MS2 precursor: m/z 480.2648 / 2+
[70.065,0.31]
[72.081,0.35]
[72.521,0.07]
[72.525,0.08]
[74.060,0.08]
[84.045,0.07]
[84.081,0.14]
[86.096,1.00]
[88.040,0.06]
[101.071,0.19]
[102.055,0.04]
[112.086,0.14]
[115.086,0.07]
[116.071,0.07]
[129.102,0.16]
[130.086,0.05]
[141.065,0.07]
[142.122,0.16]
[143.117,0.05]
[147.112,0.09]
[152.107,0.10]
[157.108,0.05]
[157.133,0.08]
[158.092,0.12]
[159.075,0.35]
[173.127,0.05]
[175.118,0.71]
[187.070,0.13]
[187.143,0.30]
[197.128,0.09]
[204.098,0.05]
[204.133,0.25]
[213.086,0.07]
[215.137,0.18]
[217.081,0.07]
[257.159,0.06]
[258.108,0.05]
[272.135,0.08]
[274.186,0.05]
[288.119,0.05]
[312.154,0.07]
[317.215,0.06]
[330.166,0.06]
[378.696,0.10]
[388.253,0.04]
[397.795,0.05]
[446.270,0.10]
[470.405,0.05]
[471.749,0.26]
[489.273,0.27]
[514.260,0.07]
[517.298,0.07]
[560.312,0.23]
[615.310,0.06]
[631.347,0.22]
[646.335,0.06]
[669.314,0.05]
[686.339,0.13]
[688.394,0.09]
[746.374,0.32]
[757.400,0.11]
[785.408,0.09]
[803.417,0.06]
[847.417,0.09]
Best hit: RDLETAVR
Match confidence: 99%
Elemental formula: C39H70N14O14 | Theoretical neutral mass: 958.5196 Da | Precursor error: -4.7 ppm | Intensity explained: 42% | Bonds covered: 6 of 7 | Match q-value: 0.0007 | Measured neutral mass: 958.515 Da | Specificity: one end was not made by the enzyme
Annotation: 72.08 -> imm. V | 74.06 -> imm. T | 84.05 -> imm. E-H2O | 86.10 -> imm. L/I | 88.04 -> imm. D | 102.06 -> imm. E | 112.09 -> imm. R-NH3 | 157.11 -> y(1)-H2O | 158.09 -> y(1)-NH3 | 175.12 -> y(1) | 257.16 -> y(2)-NH3 | 272.14 -> b(2) | 274.19 -> y(2) | 446.27 -> y(4) | 471.75 -> precursor-NH3++ | 514.26 -> b(4) | 615.31 -> b(5) | 669.31 -> b(6)-NH3 | 686.34 -> b(6) | 688.39 -> y(6) | 785.41 -> b(7) | 803.42 -> y(7)

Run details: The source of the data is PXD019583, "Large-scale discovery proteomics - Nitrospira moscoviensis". The sample originates from Nitrospira moscoviensis. Conditions of this sample: run type: fraction series; strain: M-1; genome: NZ_CP011801.1; material: cells; medium: NOB mineral salts medium with nitrite; setting: membrane bioreactor, steady state; extract: soluble protein fraction, high pH reversed-phase fractionated; fraction: high pH fraction 1. Proteins were digested with trypsin. The mass spectrometer was Q Exactive.